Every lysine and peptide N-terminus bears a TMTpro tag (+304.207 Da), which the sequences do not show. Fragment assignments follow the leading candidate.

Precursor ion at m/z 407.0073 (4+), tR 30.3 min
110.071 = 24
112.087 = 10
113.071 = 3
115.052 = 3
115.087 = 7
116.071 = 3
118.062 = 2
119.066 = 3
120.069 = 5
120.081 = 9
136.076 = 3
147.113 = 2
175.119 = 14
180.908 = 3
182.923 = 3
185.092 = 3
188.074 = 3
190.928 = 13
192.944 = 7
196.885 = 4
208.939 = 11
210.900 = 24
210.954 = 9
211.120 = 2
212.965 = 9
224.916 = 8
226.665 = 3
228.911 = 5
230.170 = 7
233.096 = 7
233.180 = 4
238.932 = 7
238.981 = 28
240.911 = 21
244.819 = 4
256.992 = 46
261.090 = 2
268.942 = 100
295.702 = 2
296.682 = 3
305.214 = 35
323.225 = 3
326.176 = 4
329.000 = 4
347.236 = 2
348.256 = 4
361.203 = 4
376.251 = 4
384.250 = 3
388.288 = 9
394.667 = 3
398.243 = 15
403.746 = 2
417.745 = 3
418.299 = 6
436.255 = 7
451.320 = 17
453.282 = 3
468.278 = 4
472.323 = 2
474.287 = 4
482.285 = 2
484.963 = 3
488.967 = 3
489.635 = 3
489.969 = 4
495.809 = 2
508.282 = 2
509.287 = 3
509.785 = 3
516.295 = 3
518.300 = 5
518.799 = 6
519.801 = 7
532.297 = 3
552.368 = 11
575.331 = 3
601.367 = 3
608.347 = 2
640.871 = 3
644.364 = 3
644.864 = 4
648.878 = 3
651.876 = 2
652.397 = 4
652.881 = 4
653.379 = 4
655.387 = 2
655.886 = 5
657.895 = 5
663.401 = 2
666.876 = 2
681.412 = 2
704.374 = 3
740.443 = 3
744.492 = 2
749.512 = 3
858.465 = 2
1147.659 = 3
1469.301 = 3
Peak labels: y1 +K (451.320), b1 +M (436.255), b2^2 +R (296.682), b3^2 +E (361.203), b4^2 +L (417.745), b5^2 +L (474.287), y2-NH3^2 (295.702), b2-NH3 (575.331), b3-NH3 (704.374), immonium R-NH3 (112.087), cleaved tag (305.214)
Assignment: MRELLARK (probable)
Modifications: only the fixed ones
Error: -6.3 ppm
Matched intensity: 13%
Protein: Stress-70 protein, mitochondrial (HSPA9, P38646)
Location: 618-625
Organism: Homo sapiens
Order not fixed by the main ion series: A6-R7

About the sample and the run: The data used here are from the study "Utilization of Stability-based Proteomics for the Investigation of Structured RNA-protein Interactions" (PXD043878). Sampled organism(s): Homo sapiens. Recorded for this sample: strain: LNCaP; material: nuclear lysate. The enzyme used for digestion was trypsin. Recorded with HCD fragmentation (instrument: Orbitrap Exploris 480).